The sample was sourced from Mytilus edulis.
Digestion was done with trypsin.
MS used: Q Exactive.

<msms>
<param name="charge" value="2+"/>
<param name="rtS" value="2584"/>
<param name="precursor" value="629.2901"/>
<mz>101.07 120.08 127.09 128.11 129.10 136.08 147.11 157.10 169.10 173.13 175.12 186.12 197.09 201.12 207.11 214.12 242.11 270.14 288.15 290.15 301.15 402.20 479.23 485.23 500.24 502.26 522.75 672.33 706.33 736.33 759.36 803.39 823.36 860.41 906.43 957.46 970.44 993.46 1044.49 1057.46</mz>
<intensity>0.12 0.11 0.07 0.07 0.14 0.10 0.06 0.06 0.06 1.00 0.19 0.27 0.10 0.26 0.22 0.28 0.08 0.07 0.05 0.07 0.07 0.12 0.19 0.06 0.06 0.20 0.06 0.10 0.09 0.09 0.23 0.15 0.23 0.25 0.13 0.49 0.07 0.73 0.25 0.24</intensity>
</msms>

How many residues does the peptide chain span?
The peptide is 11 residues long.

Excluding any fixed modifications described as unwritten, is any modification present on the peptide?
Yes, it has oxidation on M7.

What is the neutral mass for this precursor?
1256.566 Da, calculated as (m/z − 1.00728) × 2.

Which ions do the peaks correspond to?
* 175.12 = y1 +R
* 502.26 = y4 +PTE
* 736.33 = y6 +SM[+15.9949]
* 823.36 = y7 +S
* 970.44 = y8 +F
* 1057.46 = y9 +S
* 201.12 = b2 +TV
* 288.15 = b3 +S
* 485.23 = y4-NH3
* 672.33 = y6-CH4SO
* 759.36 = y7-CH4SO
* 906.43 = y8-CH4SO
* 993.46 = y9-CH4SO
* 270.14 = b3-H2O
* 173.13 = a2
* 120.08 = imm F

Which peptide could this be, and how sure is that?
TVSFSSM[+15.9949]PTER
Conf.: 99%

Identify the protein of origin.
PLCL2 (MEDL_67251, A0A8S3VPE6), residues 69 to 79.